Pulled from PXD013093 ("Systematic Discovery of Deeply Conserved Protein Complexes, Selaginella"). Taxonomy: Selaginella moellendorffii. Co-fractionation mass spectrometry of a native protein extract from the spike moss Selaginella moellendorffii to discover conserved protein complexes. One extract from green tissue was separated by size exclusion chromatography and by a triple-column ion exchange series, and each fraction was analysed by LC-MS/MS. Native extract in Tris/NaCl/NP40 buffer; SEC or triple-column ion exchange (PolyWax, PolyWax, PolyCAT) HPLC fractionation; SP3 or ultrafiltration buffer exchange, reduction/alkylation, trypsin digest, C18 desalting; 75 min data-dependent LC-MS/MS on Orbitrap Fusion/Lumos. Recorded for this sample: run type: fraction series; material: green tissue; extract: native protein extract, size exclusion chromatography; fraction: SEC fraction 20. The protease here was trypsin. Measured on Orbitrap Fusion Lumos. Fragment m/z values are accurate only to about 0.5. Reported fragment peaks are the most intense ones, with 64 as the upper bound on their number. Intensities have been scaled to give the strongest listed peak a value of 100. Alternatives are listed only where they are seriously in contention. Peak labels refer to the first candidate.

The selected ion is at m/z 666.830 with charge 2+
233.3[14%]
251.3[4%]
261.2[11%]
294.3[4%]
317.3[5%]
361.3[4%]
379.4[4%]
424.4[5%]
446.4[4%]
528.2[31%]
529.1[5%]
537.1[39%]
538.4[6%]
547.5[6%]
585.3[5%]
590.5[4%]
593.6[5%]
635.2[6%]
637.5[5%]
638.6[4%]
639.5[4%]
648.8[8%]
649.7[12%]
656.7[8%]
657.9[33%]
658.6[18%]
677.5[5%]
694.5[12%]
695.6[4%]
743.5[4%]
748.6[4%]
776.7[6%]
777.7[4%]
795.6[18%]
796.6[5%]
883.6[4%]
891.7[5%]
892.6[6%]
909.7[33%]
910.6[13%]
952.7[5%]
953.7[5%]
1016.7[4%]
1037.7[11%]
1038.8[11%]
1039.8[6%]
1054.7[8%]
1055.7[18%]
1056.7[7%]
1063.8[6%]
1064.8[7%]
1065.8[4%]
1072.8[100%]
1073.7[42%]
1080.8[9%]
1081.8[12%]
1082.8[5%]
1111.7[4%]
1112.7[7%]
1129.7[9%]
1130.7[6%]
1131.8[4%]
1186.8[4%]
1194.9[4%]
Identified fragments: a2 233.3; b2 261.2; y3 317.3; b3 424.4; y4 446.4; y9-18(2+) 528.2; y9(2+) 537.1; y5 547.5; y10(2+) 593.6; b5 639.5; p-18(2+) 657.9; y6-17 677.5; y6 694.5; y6 isotope 695.6; y7 795.6; y7 isotope 796.6; y8-17 892.6; y8 909.7; y8 isotope 910.6; b8 1016.7; y9-18 1054.7; y9-17 1055.7; y9-17 isotope 1056.7; y9 1072.8; y9 isotope 1073.7; b9-18 1111.7; b9-17 1112.7; b9 1129.7; b9 isotope 1130.7; b10 1186.8
Candidate peptides:
- FIYNTM(+15.99)TELGK | secure, 99%
Modifications: oxidation on M6; Chemical formula: C60H93N13O19S; Calculated monoisotopic mass: 1331.6431 Da; Intensity explained: 69%; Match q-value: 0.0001; Neutral mass: 1331.645 Da